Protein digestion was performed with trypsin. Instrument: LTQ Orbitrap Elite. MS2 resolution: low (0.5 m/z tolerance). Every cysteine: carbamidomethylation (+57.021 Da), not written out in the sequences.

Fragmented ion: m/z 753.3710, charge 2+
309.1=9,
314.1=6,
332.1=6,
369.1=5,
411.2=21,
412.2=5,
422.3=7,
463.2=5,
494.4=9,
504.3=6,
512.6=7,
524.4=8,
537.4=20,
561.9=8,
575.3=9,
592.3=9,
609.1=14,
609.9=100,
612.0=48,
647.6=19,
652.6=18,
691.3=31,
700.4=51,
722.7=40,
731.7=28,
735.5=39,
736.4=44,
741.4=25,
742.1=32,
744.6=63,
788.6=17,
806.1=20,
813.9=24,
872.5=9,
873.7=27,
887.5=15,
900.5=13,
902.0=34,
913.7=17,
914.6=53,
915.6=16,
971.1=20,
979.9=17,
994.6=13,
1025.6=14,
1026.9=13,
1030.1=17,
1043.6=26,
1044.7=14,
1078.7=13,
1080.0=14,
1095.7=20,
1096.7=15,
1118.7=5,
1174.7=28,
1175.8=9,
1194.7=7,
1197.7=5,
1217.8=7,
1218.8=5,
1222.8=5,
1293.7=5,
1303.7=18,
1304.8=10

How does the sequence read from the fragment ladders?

The precursor ion at m/z 753.3710 carries charge 2+, so its neutral mass is 1504.727 Da.

From a start of water plus a proton (19.018), the y ions read from the C-terminal end:
y? 309.1: +290.1 = a gap that this step does not resolve
y? 422.3: +113.2 = L/I
y? 537.4: +115.1 = D
y? 700.4: +163.0 = Y
y? 914.6: +214.2 = perhaps D + V, or L/I + T (order unknown)
y? 1043.6: +129.0 = E
y? 1174.7: +131.1 = M
y? 1303.7: +129.0 = E
Taking the last y ion from MH+ leaves 202.0 = perhaps A + M, or D + S, or T + T (order unknown)

We read the b series from the N-terminus, starting from a proton (1.007):
b? 332.1: +331.1 = a gap that this step does not resolve
b? 463.2: +131.1 = M
b? 592.3: +129.1 = E
b? 1197.7: +605.4 = a gap that this step does not resolve
Step from the final b ion to the whole peptide (MH+ - H2O): 290.0 = a gap that this step does not resolve

From these steps alone: [202.0]EME[214.2]YDL[290.1]. L = Leu or Ile.

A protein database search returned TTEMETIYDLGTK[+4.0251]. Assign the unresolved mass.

TT accounts for the 202.0 gap (calc. 202.095).
TI accounts for the 214.2 gap (calc. 214.132).
GTK[+4.0251] accounts for the 290.1 gap (calc. 290.189).
Whole peptide: calculated 1504.727 Da, measured 1504.727.

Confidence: 0.99
Ions assigned:
- 309.1: y3
- 314.1: b3-H2O
- 332.1: b3
- 422.3: y4
- 463.2: b4
- 537.4: y5
- 575.3: b5-NH3
- 592.3: b5
- 652.6: y11(2+)
- 700.4: y6
- 744.6: precursor-H2O(2+)
- 914.6: y8
- 915.6: y8 iso1
- 1025.6: y9-H2O
- 1043.6: y9
- 1044.7: y9 iso1
- 1174.7: y10
- 1175.8: y10 iso1
- 1197.7: b10
- 1303.7: y11
- 1304.8: y11 iso1